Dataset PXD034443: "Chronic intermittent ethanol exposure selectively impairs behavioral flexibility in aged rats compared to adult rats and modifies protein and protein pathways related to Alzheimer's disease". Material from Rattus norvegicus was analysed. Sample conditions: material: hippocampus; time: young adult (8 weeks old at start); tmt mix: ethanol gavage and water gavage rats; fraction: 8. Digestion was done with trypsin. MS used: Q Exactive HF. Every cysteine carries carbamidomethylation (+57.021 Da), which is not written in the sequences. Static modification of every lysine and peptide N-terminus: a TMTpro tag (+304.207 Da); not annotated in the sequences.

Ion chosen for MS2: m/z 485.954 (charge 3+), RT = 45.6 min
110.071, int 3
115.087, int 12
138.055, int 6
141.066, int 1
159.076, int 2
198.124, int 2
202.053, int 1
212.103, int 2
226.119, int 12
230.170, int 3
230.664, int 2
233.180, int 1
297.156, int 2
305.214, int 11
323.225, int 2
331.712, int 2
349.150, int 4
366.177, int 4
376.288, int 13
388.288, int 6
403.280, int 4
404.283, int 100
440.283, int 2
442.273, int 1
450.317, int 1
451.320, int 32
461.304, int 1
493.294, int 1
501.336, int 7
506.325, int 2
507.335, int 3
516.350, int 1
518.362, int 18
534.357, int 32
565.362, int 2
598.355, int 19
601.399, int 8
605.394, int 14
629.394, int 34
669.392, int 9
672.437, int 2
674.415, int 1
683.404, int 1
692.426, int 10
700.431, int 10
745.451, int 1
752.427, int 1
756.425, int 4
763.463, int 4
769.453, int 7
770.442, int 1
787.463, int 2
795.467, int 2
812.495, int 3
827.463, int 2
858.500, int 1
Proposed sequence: VPQASAM[+15.9949]K (99%)
Mods: oxidation on M7
Elemental formula: C51[13C]14H112N12[15N]4O18S
Monoisotopic mass: 1454.8412 Da
Bonds covered: 7 of 7
Protein: Adenosylhomocysteinase-like 2 (Ahcyl2, A0A8I6ABA9)
Residues: 119-126
Taxon: Rattus norvegicus
Neutral mass: 1454.840 Da
Order taken from the database: none
Labelled peaks: {"int. AS-H2O": 141.066, "int. AS": 159.076, "int. PQ-CO": 198.124, "int. PQ": 226.119, "int. PQA": 297.156, "intact tag": 305.214, "a1": 376.288, "b1": 404.283, "y1": 451.320, "b2": 501.336, "y2-CH4SO": 534.357, "y2": 598.355, "a3": 601.399, "y3-CH4SO": 605.394, "b3": 629.394, "y3": 669.392, "a4": 672.437, "b4-NH3": 683.404, "y4-CH4SO": 692.426, "b4": 700.431, "y4": 756.425, "y5-CH4SO": 763.463, "b5-H2O": 769.453, "b5-NH3": 770.442, "b5": 787.463, "y5": 827.463, "b6": 858.500}